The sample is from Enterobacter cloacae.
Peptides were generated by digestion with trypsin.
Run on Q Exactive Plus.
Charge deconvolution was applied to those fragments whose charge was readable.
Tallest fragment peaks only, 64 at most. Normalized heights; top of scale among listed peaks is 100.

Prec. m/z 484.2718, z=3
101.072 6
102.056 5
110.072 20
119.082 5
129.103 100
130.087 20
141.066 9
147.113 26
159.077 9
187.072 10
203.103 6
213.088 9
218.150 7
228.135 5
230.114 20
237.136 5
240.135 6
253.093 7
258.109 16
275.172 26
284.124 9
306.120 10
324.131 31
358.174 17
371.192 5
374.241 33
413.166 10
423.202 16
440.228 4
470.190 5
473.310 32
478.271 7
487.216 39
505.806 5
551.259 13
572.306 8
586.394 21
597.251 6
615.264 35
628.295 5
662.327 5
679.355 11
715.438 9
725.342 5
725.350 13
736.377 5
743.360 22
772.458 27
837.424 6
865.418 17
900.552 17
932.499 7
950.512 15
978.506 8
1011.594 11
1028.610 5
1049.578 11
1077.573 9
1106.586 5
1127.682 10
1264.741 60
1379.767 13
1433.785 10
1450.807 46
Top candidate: ADHVQKGEIVVGAK
Certainty: very high
Close rivals: none
Modifications: none | Formula: C63H107N19O20 | Monoisotopic mass: 1449.7940 Da | Share of listed intensity explained: 72% | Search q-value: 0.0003 | Stretches of unproven order: none
Identified fragments:
147.11: y1
218.15: y2
275.17: y3
374.24: y4
473.31: y5
586.39: y6
715.44: y7
772.46: y8
900.55: y9
1028.61: y10
1127.68: y11
1264.74: y12
1379.77: y13
187.07: b2
324.13: b3
423.20: b4
551.26: b5
679.36: b6
736.38: b7
865.42: b8
978.51: b9
1077.57: b10
129.10: y1-H2O
130.09: y1-NH3
1011.59: y10-NH3
505.81: y10-H2O++
306.12: b3-H2O
662.33: b6-NH3
159.08: a2
837.42: a8
950.51: a9
1049.58: a10
478.27: precursor-H2O+++
1450.81: precursor
228.14: VQ internal
237.14: HV internal
253.09: DH internal
101.07: Imm-Q
102.06: Imm-E
110.07: Imm-H